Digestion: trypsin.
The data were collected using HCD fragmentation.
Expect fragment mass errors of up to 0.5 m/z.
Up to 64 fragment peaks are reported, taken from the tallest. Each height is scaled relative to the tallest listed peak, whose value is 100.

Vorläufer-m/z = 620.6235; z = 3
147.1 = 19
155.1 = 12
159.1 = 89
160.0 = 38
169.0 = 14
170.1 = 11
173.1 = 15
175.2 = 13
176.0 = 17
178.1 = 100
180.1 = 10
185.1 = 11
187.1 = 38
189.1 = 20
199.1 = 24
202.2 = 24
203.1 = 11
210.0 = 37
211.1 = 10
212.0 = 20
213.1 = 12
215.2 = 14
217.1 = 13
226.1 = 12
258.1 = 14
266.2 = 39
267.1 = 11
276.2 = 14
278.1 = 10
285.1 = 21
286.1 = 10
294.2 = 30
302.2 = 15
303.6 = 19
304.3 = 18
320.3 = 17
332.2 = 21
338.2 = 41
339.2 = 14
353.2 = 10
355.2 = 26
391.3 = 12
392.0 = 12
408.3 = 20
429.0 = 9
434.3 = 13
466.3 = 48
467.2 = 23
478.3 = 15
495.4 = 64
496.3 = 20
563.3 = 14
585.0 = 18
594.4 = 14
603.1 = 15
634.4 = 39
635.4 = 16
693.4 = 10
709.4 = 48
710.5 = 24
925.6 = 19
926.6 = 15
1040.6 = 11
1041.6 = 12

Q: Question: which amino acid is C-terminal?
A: K, that is, lysine.

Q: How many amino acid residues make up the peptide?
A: It contains 16 residues.

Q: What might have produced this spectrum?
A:
1. SIHQPAWDSEDVSNFK (0.99)

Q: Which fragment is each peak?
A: 147.1 = y_1, 294.2 = y_2, 408.3 = y_3, 495.4 = y_4, 594.4 = y_5, 709.4 = y_6, 355.2 = y_6^2+, 925.6 = y_8, 1040.6 = y_9, 338.2 = b_3, 466.3 = b_4, 563.3 = b_5, 634.4 = b_6, 391.3 = y_3-NH3, 478.3 = y_4-NH3, 320.3 = b_3-H2O, 173.1 = a_2, 159.1 = immonium W, 496.3 = y_4 M+1, 635.4 = b_6 M+1, 710.5 = y_6 M+1, 926.6 = y_8 M+1

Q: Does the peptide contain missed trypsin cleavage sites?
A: Missed cleavages: none.